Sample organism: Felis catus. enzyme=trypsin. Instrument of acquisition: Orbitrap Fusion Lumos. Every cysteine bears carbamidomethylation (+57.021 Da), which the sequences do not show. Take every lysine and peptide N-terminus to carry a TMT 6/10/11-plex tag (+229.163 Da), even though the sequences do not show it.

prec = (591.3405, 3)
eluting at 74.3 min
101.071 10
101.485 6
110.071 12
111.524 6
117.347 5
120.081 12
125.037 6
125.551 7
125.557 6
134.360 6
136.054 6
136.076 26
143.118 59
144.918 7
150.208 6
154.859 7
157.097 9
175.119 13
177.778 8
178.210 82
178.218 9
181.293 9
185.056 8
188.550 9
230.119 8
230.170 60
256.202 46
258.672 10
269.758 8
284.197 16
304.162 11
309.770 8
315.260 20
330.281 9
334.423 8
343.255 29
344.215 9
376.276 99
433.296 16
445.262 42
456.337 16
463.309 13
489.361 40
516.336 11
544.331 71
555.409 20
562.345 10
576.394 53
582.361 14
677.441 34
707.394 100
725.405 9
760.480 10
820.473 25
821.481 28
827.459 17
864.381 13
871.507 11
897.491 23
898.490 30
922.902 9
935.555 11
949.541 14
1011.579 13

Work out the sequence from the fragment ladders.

The precursor appears at m/z 591.3405 with charge 3+; its neutral mass is 1771.000 Da.

y series from the C-terminal end, starting value H2O + H+ (19.018):
y1 376.276: +357.258 = K(+229.16)
y2 489.361: +113.085 = L/I
y3 576.394: +87.033 = S
y4 677.441: +101.047 = T
From: last y ion; to: whole peptide (MH+); difference: 1094.57 = a stretch that the mass alone does not identify

b ions read from the N-terminal end; the starting point is a proton (1.007):
b1 344.215: +343.208 = N with the terminal +229.16
b2 445.262: +101.047 = T
b3 544.331: +99.069 = V
b4 707.394: +163.063 = Y
b5 820.473: +113.079 = L/I

From b 820.473, y 677.441 and the neutral mass: 275.10 = a gap that could be M(+15.99) + Q

From these steps alone: NTVYL<gap 275.10>TSLK. L is written for L/I.

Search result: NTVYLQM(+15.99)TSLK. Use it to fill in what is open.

275.10 = QM(+15.99) (calculated 275.094)
Its calculated mass is 1770.996 Da, and the precursor gives 1771.000.

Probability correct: 0.99
Annotation: 101.07 is imm. Q, 136.08 is imm. Y, 230.17 is cleaved tag, 344.22 is b1, 376.28 is y1, 445.26 is b2, 489.36 is y2, 516.34 is a3, 544.33 is b3, 576.39 is y3, 677.44 is y4, 707.39 is b4, 760.48 is y5-CH4SO, 820.47 is b5